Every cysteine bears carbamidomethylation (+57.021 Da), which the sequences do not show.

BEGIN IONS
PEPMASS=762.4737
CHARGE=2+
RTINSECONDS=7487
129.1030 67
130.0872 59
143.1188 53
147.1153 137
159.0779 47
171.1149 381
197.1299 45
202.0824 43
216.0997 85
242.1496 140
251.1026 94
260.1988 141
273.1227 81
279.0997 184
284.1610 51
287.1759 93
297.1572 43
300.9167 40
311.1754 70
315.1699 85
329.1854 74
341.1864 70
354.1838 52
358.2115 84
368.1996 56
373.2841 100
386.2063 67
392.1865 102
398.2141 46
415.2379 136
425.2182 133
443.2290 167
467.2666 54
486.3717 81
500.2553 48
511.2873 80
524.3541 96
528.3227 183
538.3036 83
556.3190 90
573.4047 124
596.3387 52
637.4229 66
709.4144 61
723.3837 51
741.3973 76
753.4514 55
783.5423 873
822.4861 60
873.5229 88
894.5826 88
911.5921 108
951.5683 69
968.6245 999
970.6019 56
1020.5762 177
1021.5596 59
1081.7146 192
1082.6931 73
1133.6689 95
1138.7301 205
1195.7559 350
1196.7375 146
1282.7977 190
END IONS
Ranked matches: {"LGASGGIGQPLSLLLK": "very high, 99%"}
Bonds covered: 13 of 15 | Protein: Malate dehydrogenase, mitochondrial (MDH2, P40926) | Position in protein: 30-45 | Protein's organism: Homo sapiens | Observed mass: 1522.933 Da | Cleavage: one end was not made by the enzyme | Stretches of unproven order: L1-G2, P10-L11
Explained peaks: y1-H2O+ 129.1030 | y1-NH3+ 130.0872 | a2+ 143.1188 | y1+ 147.1153 | int(AS) 159.0779 | b2+ 171.1149 | int(SGG) 202.0824 | int(GAS) 216.0997 | b3+ 242.1496 | y2+ 260.1988 | int(GASG) 273.1227 | b4-H2O+ 311.1754 | int(SGGI) 315.1699 | b4+ 329.1854 | a5+ 358.2115 | b5-H2O+ 368.1996 | y3+ 373.2841 | b5+ 386.2063 | a6+ 415.2379 | b6-H2O+ 425.2182 | b6+ 443.2290 | y4+ 486.3717 | a7+ 528.3227 | b7-H2O+ 538.3036 | b7+ 556.3190 | y5+ 573.4047 | b9-H2O+ 723.3837 | b9+ 741.3973 | y7+ 783.5423 | y8-NH3+ 894.5826 | y8+ 911.5921 | y9+ 968.6245 | y10+ 1081.7146 | y11+ 1138.7301 | y12+ 1195.7559 | y13+ 1282.7977

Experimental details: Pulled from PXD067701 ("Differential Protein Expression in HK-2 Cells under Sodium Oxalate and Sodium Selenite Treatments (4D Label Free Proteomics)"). The sample was obtained from Homo sapiens. Sample details: strain: HK-2; material: cells; treatment: sodium oxalate. Protease: trypsin. Instrument: Q Exactive; fragmentation: HCD.